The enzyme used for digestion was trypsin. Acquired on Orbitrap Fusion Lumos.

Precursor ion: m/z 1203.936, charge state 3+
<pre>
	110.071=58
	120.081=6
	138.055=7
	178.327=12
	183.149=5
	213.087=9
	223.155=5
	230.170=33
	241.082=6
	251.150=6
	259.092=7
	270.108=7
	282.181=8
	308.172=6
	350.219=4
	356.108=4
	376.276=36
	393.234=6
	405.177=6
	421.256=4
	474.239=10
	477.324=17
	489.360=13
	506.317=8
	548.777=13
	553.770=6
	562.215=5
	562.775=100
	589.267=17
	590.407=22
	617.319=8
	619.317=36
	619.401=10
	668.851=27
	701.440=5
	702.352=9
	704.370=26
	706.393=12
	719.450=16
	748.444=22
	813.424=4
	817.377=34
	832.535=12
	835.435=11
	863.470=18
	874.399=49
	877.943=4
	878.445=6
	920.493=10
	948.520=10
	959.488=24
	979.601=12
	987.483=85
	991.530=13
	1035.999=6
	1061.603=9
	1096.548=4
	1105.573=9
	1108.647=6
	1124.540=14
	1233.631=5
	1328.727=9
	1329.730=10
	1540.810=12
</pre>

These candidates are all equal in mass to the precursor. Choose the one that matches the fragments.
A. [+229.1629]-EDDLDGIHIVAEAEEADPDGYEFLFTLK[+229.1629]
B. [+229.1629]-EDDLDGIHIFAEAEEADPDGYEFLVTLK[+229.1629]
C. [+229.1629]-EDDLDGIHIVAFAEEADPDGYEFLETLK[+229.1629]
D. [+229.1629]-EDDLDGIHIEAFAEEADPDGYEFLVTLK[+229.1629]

Which one? C, [+229.1629]-EDDLDGIHIVAFAEEADPDGYEFLETLK[+229.1629]. The b and y ions that match come to 14 for A, 13 for B, 22 for C and 13 for D.

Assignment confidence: very high, 99%
Ion assignments: 562.78 = b(8)++, 987.48 = b(7), 110.07 = H immonium, 874.40 = b(6), 619.32 = b(9)++, 376.28 = y(1), 817.38 = b(5), 230.17 = cleaved tag, 668.85 = b(10)++, 704.37 = b(11)++, 959.49 = a(7), 590.41 = y(3), 589.27 = b(3), 719.45 = y(4), 1124.54 = b(8), 489.36 = y(2), 979.60 = y(6), 1540.81 = y(11), 832.54 = y(5), 474.24 = b(2), 1329.73 = y(9) M+1, 1328.73 = y(9), 213.09 = internal DP, 702.35 = b(4), 259.09 = internal EE, 270.11 = internal PDG, 308.17 = internal GIH, 1108.65 = y(7), 251.15 = internal IH, 241.08 = internal EE-H2O, 878.45 = b(14)++ M+1, 120.08 = F immonium, 553.77 = b(8)-H2O++, 562.22 = internal PDGYE, 223.16 = internal IH-CO, 701.44 = y(4)-H2O, 350.22 = internal HIV, 421.26 = internal GIHI, 1096.55 = a(8), 877.94 = b(14)++, 813.42 = b(13)++